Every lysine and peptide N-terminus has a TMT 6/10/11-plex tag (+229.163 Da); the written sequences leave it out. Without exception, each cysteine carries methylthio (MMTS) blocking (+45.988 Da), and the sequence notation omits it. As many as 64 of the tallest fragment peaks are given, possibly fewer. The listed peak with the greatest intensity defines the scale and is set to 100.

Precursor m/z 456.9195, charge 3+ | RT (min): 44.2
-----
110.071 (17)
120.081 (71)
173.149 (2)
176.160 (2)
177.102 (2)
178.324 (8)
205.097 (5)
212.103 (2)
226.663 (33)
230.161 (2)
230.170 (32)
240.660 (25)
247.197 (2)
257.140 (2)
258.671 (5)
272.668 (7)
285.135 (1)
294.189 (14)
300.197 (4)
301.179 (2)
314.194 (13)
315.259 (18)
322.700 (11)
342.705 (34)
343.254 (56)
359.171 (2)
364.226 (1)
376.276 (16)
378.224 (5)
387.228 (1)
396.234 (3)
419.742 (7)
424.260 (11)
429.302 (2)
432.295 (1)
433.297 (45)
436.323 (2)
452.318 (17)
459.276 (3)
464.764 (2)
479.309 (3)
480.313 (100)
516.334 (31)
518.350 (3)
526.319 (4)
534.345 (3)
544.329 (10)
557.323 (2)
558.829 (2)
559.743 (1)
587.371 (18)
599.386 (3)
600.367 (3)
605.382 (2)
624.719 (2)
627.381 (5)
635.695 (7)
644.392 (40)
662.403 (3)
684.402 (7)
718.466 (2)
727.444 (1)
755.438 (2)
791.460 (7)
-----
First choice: IHFGAT[Phospho]GK - confident
PTMs: phosphorylation on T6
Molecular formula: C54[13C]8H100N13[15N]2O17P
Precursor error: -0.1 ppm
Share of listed intensity explained: 84%
Bonds covered: 7 of 7
Precursor neutral mass: 1367.737 Da
Fragment assignments: y1 = 376.276, y2 = 433.297, b1 = 343.254, b2 = 480.313, b2++ = 240.660, b3 = 627.381, b3++ = 314.194, b4 = 684.402, b4++ = 342.705, b5 = 755.438, b5++ = 378.224, y3-H3PO4 = 516.334, y3-H3PO4++ = 258.671, y4-H3PO4 = 587.371, y4-H3PO4++ = 294.189, y5-H3PO4 = 644.392, y5-H3PO4++ = 322.700, y6-H3PO4 = 791.460, y6-H3PO4++ = 396.234, y7-H3PO4++ = 464.764, b6-H3PO4++ = 419.742, a1 = 315.259, a2 = 452.318, a3 = 599.386, a5 = 727.444, precursor-H3PO4+++ = 424.260, internal FG-CO = 177.102, internal FG = 205.097, internal HF-CO = 257.140, internal HF = 285.135, immonium H = 110.071, immonium F = 120.081, tag ion = 230.170

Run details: The origin of the sample is Mus musculus. Sample details: strain: C57BL/6J; material: quadriceps muscle; extract: TiO2 phosphopeptide enrichment (acetyl-lysine flow-through); sex: male; mixed groups: young, aged, aged + Corylin, pooled reference. The peptides come from proteins digested with trypsin. Spectrometer: Orbitrap Fusion Lumos.